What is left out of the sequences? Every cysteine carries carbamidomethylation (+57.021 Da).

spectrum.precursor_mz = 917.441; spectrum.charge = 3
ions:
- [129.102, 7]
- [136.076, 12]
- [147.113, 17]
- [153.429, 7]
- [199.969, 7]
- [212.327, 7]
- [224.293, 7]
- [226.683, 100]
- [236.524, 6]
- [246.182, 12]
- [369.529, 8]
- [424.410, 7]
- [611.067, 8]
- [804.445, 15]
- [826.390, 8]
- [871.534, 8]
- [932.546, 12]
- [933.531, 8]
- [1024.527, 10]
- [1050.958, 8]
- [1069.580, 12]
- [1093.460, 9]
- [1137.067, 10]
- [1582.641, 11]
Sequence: ADYESHNLYTCEVVHKTSSSPVVK
Match probability: 0.90
Other candidates: n/a
Mods: only the fixed ones | Calculated monoisotopic mass: 2749.3017 Da | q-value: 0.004 | Precursor neutral mass: 2749.301 Da
Fragment matches: 129.102 -> y1-H2O | 136.076 -> imm. Y | 147.113 -> y1 | 246.182 -> y2 | 804.445 -> y8 | 932.546 -> y9 | 1024.527 -> y18++ | 1093.460 -> b9 | 1582.641 -> b13

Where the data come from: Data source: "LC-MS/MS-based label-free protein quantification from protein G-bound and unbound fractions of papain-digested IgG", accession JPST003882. Species: Rattus rattus. Sample conditions: material: serum IgG, papain digested; extract: protein G bound fraction. Digestion enzyme: trypsin. The peptide ions were fragmented by HCD.